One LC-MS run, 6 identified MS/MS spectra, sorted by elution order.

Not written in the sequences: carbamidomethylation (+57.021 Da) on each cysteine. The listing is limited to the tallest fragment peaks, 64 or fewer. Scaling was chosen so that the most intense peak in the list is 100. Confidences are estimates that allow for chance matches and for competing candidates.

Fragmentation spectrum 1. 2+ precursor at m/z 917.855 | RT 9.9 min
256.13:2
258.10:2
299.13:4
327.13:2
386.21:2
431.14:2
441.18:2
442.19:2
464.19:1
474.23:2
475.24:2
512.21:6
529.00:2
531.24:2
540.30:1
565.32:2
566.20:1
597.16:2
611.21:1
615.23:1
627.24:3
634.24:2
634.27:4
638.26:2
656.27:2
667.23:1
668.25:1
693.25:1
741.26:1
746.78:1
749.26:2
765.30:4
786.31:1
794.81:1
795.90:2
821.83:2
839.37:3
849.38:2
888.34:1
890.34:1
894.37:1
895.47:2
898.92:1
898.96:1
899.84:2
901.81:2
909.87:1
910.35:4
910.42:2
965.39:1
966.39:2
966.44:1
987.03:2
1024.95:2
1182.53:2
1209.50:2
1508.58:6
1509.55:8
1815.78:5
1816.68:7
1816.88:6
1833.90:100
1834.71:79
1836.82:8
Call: YYNADGGEAEMCGNGAR 90%
Assigned peaks:
a2: 299.13
b2: 327.13
b3: 441.18
b4: 512.21
b5: 627.24
y6: 634.27
b6-NH3: 667.23
y7: 765.30
y8: 894.37
y9: 965.39
y9 13C: 966.39
y15: 1508.58
p: 1834.71

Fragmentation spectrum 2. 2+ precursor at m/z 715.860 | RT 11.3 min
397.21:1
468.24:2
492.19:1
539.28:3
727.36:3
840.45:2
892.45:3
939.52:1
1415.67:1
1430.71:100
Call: GRVVDAEIVDDDK 90%
Assigned peaks:
y4: 492.19
b7: 727.36
b8: 840.45
b9: 939.52
p: 1430.71

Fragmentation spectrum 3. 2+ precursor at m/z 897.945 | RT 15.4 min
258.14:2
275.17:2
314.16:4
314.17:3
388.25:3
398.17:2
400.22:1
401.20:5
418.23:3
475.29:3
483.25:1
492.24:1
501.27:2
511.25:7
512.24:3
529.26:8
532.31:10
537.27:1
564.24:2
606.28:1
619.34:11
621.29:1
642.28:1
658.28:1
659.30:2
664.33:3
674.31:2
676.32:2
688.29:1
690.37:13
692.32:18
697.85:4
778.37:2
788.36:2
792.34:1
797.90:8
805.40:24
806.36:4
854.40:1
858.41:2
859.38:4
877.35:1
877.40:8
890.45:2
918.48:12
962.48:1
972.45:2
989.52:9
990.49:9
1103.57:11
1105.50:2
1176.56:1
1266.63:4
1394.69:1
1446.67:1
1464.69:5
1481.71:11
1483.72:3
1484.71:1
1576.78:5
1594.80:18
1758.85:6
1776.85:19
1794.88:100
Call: AELSQYNALDASGSLQK 99%
Assigned peaks:
y2-NH3: 258.14
y2: 275.17
b3: 314.17
y3: 388.25
b4: 401.20
y4: 475.29
LSQY internal: 492.24
a5: 501.27
b5-H2O: 511.25
b5-NH3: 512.24
b5: 529.26
y5: 532.31
y6: 619.34
a6: 664.33
b6-H2O: 674.31
y7: 690.37
b6: 692.32
y13²⁺: 697.85
a7: 778.37
b7-H2O: 788.36
y15²⁺: 797.90
y8: 805.40
b7: 806.36
b8-H2O: 859.38
b8: 877.40
y9: 918.48
y10: 989.52
b9: 990.49
y11: 1103.57
b10: 1105.50
b11: 1176.56
y12: 1266.63
y13: 1394.69
y14-NH3: 1464.69
y14: 1481.71
y15-H2O: 1576.78
y15: 1594.80
p: 1794.88

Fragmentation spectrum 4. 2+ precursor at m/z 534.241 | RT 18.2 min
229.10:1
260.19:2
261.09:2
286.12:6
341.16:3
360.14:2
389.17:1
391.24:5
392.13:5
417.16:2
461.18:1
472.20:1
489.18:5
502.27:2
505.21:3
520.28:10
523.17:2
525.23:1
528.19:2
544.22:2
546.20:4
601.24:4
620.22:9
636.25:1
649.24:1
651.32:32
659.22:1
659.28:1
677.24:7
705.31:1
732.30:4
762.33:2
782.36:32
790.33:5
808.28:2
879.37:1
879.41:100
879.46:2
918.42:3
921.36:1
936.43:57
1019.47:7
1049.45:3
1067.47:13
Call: MGPMMEMIK 99%
Assigned peaks:
PM internal: 229.10
y2: 260.19
ME internal: 261.09
b3: 286.12
PMM internal: 360.14
a4: 389.17
y3: 391.24
MME internal: 392.13
b4: 417.16
PMME internal: 489.18
y4-H2O: 502.27
MEMI internal: 505.21
y4: 520.28
MMEM internal: 523.17
p-H2O²⁺: 525.23
PMMEM internal: 620.22
a6: 649.24
y5: 651.32
b6: 677.24
y6: 782.36
b7: 808.28
y7: 879.41
y8-H2O: 918.42
b8: 921.36
y8: 936.43
p: 1067.47

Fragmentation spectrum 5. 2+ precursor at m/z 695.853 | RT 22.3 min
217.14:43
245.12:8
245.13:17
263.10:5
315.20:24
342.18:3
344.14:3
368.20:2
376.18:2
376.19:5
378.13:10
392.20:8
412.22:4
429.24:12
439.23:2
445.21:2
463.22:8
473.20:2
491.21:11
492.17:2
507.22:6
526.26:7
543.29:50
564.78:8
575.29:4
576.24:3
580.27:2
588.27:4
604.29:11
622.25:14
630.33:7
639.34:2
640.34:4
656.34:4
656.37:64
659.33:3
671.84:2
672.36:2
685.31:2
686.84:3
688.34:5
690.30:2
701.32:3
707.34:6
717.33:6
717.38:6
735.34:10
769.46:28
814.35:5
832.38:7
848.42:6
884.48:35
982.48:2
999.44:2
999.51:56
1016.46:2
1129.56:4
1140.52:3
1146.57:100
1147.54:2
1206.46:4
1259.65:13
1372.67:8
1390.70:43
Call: MLFDDLLNNPAK 99%
Assigned peaks:
a2: 217.14
b2: 245.13
FD internal: 263.10
y3: 315.20
DDL internal: 344.14
LFD internal: 376.19
FDD internal: 378.13
b3: 392.20
y4-NH3: 412.22
y4: 429.24
LFDD internal: 491.21
b4: 507.22
y5-NH3: 526.26
y5: 543.29
y10-H2O²⁺: 564.78
b5: 622.25
y11²⁺: 630.33
y6: 656.37
a6: 707.34
b6-H2O: 717.33
b6: 735.34
y7: 769.46
b7: 848.42
y8: 884.48
y9-NH3: 982.48
y9: 999.51
y10-NH3: 1129.56
y10: 1146.57
y11: 1259.65
p: 1390.70

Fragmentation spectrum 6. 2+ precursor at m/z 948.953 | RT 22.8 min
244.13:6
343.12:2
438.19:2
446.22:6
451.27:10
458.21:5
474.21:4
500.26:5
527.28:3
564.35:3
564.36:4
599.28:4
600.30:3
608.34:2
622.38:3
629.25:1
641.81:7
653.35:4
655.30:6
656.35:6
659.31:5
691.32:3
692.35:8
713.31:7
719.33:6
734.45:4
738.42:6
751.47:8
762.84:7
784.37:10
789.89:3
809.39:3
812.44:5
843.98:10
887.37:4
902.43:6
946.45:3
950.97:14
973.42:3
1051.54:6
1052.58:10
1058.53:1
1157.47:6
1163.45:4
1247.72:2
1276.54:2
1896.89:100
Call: ESGSIEQDADMIGLLYR 90%
Assigned peaks:
b4-H2O: 343.12
a5: 446.22
y3: 451.27
b5: 474.21
y4: 564.35
b7-H2O: 713.31
y6: 734.45
y9: 1051.54
b11: 1163.45
b12: 1276.54
p: 1896.89

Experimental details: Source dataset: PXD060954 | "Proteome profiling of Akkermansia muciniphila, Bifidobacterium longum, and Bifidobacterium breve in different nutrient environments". Species: Akkermansia muciniphila ATCC BAA-835. Sample details: strain: ATCC BAA-835; treatment: monoculture; medium: BHI base medium; material: cell pellet; time: 24 h. Digestion: trypsin. These spectra were measured on timsTOF Pro.